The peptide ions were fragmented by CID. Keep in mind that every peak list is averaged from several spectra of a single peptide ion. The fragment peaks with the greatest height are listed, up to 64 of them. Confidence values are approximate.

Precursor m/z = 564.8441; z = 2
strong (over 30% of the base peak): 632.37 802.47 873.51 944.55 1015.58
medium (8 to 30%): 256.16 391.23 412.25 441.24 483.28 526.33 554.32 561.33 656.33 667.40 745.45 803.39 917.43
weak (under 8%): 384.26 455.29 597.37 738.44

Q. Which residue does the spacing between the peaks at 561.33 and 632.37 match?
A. Gap 71.04: alanine (A), residue mass 71.04.

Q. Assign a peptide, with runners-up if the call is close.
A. LAAAGLAGILMK (0.99)

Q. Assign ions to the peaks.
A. b3 at 256.16, y3 at 391.23, y5 at 561.33, y6 at 632.37, b9 at 738.44, y7 at 745.45, y8 at 802.47, y9 at 873.51, y10 at 944.55, y11 at 1015.58